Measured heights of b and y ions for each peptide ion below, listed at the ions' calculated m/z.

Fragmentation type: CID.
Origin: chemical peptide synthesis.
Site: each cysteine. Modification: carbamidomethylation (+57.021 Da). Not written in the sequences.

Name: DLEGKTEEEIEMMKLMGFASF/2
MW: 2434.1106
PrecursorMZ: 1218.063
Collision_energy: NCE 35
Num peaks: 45
358.16 3 b3+
415.18 3 b4+
471.22 3 y4+
528.25 5 y5+
543.28 8 b5+
637.29 2 b11++
644.33 11 b6+
646.30 1 y11++
659.29 15 y6+
767.36 4 y13++
768.33 3 b13++
772.37 18 y7+
773.37 17 b7+
832.38 3 b14++
888.92 9 b15++
896.40 6 y15++
900.46 57 y8+
902.41 26 b8+
946.93 5 y16++
954.44 25 b16++
982.95 6 b17++
1010.98 12 y17++
1031.45 73 b9+
1031.51 73 y9+
1039.49 77 y18++
1056.49 19 b18++
1092.01 34 b19++
1104.01 21 y19++
1135.52 46 b20++
1144.54 65 b10+
1160.55 100 y20++
1162.55 65 y10+
1273.58 57 b11+
1291.59 65 y11+
1404.62 63 b12+
1404.67 63 y12+
1533.71 31 y13+
1535.66 50 b13+
1662.76 25 y14+
1663.76 34 b14+
1776.84 24 b15+
1791.80 17 y15+
1892.85 35 y16+
1907.88 32 b16+
1964.90 6 b17+

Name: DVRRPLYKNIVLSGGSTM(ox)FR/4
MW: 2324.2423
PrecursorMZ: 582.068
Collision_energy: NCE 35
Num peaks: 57
175.12 2 y1+
176.44 1 b4+++
186.11 1 b3++
215.10 1 b2+
235.12 1 y3++
246.49 1 b6+++
264.16 2 b4++
285.64 4 y4++
322.19 10 y2+
329.15 5 y5++
357.67 2 y6++
369.22 2 b6++
381.55 1 b9+++
386.18 3 y7++
419.25 4 b10+++
429.69 18 y8++
469.22 13 y3+
486.23 23 y9++
514.80 7 b8++
518.98 38 b13+++
527.30 5 b4+
530.28 4 y14+++
537.98 14 b14+++
556.99 19 b15+++
567.97 5 y15+++
570.27 30 y4+
571.83 11 b9++
586.00 2 b16+++
592.31 4 y11++
600.32 3 y16+++
619.68 6 b17+++
624.36 3 b5+
628.37 29 b10++
649.33 3 y12++
652.36 6 y17+++
657.30 32 y5+
668.69 6 b18+++
677.90 100 b11++
713.38 6 y13++
714.32 47 y6+
717.72 6 b19+++
734.44 84 b12++
737.41 4 y19+++
737.44 4 b6+
771.35 68 y7+
777.96 25 b13++
806.47 17 b14++
834.98 4 b15++
851.45 1 y15++
858.38 75 y8+
878.50 3 b16++
900.51 1 b7+
971.46 31 y9+
1002.54 1 b18++
1070.53 1 y10+
1105.61 1 y19++
1183.61 1 y11+

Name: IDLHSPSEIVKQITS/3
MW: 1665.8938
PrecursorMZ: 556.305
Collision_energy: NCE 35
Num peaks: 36
207.10 4 y2+
229.12 1 b2+
240.13 1 b4++
320.18 1 y3+
332.18 1 b6++
338.21 2 y6++
342.20 1 b3+
375.69 1 b7++
394.75 2 y7++
440.21 3 b8++
448.24 1 y4+
459.27 1 y8++
479.26 1 b4+
496.76 7 b9++
546.29 3 b10++
566.29 1 b5+
576.34 8 y5+
594.83 1 y11++
610.34 1 b11++
663.35 1 b6+
663.36 1 y12++
674.37 4 b12++
675.40 10 y6+
719.90 1 y13++
730.91 49 b13++
750.38 1 b7+
777.41 1 y14++
781.43 100 b14++
788.49 1 y7+
879.42 5 b8+
917.53 1 y8+
992.50 3 b9+
1004.56 1 y9+
1091.57 2 b10+
1101.61 1 y10+
1219.67 1 b11+